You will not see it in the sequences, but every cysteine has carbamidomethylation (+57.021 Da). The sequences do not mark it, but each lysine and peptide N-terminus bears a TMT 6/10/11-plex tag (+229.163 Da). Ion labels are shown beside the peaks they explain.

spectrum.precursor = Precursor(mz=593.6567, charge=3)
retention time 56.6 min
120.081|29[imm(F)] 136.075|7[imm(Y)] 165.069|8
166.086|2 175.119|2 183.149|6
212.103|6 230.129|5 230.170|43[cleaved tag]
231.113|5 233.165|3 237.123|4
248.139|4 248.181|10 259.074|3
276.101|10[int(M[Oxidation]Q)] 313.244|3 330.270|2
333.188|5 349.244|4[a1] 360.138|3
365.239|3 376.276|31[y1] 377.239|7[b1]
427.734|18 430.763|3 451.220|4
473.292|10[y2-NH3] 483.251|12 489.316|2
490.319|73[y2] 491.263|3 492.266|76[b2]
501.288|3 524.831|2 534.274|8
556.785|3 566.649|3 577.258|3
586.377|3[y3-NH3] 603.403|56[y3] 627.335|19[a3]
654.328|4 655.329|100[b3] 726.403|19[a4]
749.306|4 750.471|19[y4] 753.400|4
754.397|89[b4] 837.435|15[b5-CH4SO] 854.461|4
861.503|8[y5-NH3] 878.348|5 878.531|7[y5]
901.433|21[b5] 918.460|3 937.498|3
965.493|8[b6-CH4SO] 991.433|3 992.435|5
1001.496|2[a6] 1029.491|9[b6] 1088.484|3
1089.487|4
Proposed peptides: {"FDYVM[Oxidation]QFLNK": "very high, 99%"}
Modified residues: oxidation on M5 | Formula: C78[13C]8H129N15[15N]2O21S | Mass error: +0.2 ppm | Protein match: Glutaminase kidney isoform, mitochondrial (Gls, P13264) | Precursor neutral mass: 1777.948 Da | Order not shown by the fragments: none

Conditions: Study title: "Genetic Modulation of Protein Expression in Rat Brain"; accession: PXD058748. Source species: Rattus norvegicus. Conditions of this sample: material: whole brain. Proteins were subjected to digestion with trypsin. The instrument was Orbitrap Fusion, and the fragmentation method was HCD.